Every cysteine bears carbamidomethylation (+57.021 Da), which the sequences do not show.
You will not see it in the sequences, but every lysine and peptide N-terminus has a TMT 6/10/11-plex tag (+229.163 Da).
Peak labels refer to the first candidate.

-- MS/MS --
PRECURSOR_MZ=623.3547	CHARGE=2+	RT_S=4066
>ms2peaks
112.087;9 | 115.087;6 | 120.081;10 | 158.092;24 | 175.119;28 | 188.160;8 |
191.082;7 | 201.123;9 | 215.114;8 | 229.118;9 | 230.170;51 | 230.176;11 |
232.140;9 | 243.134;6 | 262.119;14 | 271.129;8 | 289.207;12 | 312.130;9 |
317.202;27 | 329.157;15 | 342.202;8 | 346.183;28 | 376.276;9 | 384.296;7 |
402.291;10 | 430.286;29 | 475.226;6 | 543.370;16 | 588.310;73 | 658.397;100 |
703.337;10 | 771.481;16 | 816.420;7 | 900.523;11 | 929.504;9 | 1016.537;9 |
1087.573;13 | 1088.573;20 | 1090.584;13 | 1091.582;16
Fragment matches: 175.119 (y1); 232.140 (y2); 346.183 (y3); 475.226 (y4); 588.310 (y5); 703.337 (y6); 816.420 (y7); 929.504 (y8); 317.202 (b1); 430.286 (b2); 543.370 (b3); 658.397 (b4); 771.481 (b5); 900.523 (b6); 158.092 (y1-NH3); 215.114 (y2-NH3); 329.157 (y3-NH3); 289.207 (a1); 402.291 (a2); 201.123 (internal LD-CO); 229.118 (internal LD); 243.134 (internal LE); 342.202 (internal LLD); 112.087 (imm. R-NH3); 230.170 (intact tag)
Sequence: SLLDLENGR
Certainty: near certain
PTMs: only the fixed ones; Molecular formula: C50[13C]4H93N14[15N]O18; Backbone bonds with an ion: 8 of 8; From protein: Periplakin (PPL, O60437); Position in protein: 810-818; Taxon: Homo sapiens; Neutral mass: 1244.695 Da; Order not shown by the fragments: none

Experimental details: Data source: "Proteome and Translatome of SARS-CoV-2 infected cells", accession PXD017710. Species of origin: Homo sapiens. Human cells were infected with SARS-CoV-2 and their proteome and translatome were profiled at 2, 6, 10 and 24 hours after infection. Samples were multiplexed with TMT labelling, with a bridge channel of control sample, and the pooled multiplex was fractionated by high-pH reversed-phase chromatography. The sample: run type: fraction series; material: cells; fraction: 3. Digestion was done with trypsin. How were the spectra acquired? On Q Exactive HF, using HCD.